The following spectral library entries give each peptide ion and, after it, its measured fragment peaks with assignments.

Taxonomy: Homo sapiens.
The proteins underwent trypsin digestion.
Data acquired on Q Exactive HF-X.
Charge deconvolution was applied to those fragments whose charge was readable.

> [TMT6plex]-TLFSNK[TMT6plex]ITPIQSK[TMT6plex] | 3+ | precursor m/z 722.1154
110.0715/12
120.0811/10 (imm. F)
136.0760/7
173.1501/8
175.1194/6
176.1601/6
183.1496/6
186.1534/5
188.1601/6
230.1709/100 (tag ion)
248.1815/7
303.2237/7 (a1)
331.2188/18 (b1)
376.2767/18 (y1)
444.3027/12 (b2)
463.3087/17 (y2)
591.3691/26 (b3)
801.5058/43 (y5)
809.4742/6
902.5538/13 (y6)
992.5798/5
1015.6382/5 (y7)
1105.6687/7
1121.7117/16 (a6)
1149.7061/35 (b6)
1234.7959/17 (a7)
1262.7909/21 (b7)
1335.8453/9 (a8)
1345.8306/5 (b8-H2O)
1363.8387/26 (b8)
1573.9742/9 (b10)
1702.0323/5 (b11)
1935.1779/6
1991.1945/6
2007.2126/32
2010.2220/17
2120.3113/7
2146.3201/7
2164.3374/68 (parent)
2286.3054/5
Assignment confidence: firm, 99%

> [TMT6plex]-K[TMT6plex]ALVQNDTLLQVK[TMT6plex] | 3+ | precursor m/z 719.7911
175.1193/16
230.1707/92 (tag ion)
303.1782/12
333.2163/13
361.2113/32
376.2764/37 (y1)
432.2209/24
460.2800/22
475.3451/12 (y2)
505.3192/12
591.3208/10
603.4041/11 (y3)
604.2698/16
658.4669/9 (b2)
716.4891/9 (y4)
717.3541/9
771.5504/16 (b3)
821.4117/11
870.6182/9 (b4)
979.5355/10
998.6780/8 (b5)
1017.4620/7
1078.6042/9
1227.7484/30 (b7)
1281.6812/26
1310.7837/9 (b8-H2O)
1318.8113/8
1328.7970/13 (b8)
1438.8063/100
1474.9301/14
1588.0139/15
1647.0508/8
1657.0369/8
1675.0470/33
1760.1371/9
1788.1335/12
1859.1699/9
1916.1906/8
2030.2341/11
2567.3708/10
Assignment confidence: firm, 99%

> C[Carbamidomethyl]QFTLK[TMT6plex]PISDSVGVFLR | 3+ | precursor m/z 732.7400
101.0712/6 (imm. Q)
110.0715/15
120.0810/21 (imm. F)
133.0433/23 (a1)
136.0760/12
154.0979/4
155.0819/7
159.0921/6
161.0383/5
172.1085/4
175.1194/18 (y1)
178.0649/38
181.0612/10
183.1497/10
198.0878/7
230.1709/100 (tag ion)
248.1814/7
271.0866/5 (b2-H2O)
272.0707/10 (b2-NH3)
289.0971/29 (b2)
313.2460/10
330.2711/5
376.2767/12
386.2609/16
436.1661/6 (b3)
471.3506/7
499.3451/4
523.3461/5
572.3984/11 (internal TLK[TMT6plex])
591.3628/5 (y5)
678.2856/4
691.4728/4
719.4678/11 (internal FTLK[TMT6plex])
777.4641/20 (y7)
979.5219/8 (y9)
1189.6609/36 (y11)
1546.9207/9 (y12)
1660.0027/5 (y13)
1761.0524/4 (y14)
1908.1228/5 (y15)
Assignment confidence: firm, 99%